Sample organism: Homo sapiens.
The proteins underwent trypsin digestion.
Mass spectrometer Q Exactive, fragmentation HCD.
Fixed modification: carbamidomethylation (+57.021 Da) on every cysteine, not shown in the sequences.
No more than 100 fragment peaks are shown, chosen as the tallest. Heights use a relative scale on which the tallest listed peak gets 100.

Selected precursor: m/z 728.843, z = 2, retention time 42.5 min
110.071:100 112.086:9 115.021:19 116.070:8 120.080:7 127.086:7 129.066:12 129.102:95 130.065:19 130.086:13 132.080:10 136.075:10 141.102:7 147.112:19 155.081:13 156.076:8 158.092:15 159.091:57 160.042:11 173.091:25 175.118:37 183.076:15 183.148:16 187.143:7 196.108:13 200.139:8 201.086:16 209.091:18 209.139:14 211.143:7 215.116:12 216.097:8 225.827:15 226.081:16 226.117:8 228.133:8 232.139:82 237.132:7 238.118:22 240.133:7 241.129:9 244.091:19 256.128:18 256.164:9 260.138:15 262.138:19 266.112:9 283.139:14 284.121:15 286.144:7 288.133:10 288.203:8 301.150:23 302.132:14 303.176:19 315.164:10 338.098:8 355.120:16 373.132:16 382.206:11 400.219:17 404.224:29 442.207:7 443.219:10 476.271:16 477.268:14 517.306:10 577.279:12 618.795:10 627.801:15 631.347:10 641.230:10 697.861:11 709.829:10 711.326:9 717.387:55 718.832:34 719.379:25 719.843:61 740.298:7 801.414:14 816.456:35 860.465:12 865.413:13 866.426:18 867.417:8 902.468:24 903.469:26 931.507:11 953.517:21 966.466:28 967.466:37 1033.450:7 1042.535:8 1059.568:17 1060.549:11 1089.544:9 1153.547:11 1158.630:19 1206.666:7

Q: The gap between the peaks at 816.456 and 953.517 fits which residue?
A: The distance between the peaks is 137.061, which fits the residue mass of histidine (H), 137.059.

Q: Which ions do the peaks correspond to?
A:
* 110.071 = immonium H
* 232.139 = y2
* 719.843 = precursor-H2O 2+
* 717.387 = y7
* 175.118 = y1
* 816.456 = y8
* 953.517 = y9
* 244.091 = b2
* 400.219 = y8-NH3 2+
* 373.132 = b3
* 355.120 = b3-H2O
* 226.081 = b2-H2O
* 158.092 = y1-NH3
* 215.116 = y2-NH3
* 641.230 = b5
* 443.219 = y4-NH3
* 112.086 = immonium R-NH3
* 216.097 = a2
* 740.298 = b6

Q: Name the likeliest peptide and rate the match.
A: ENEMHVGSLLN(+0.98)GR (prob. 0.98)

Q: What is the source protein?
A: AT-rich interactive domain-containing protein 2 (ARID2, Q68CP9), residues 1285 to 1297.

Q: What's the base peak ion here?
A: mz=110.071; ion=immonium H; description=the immonium ion of histidine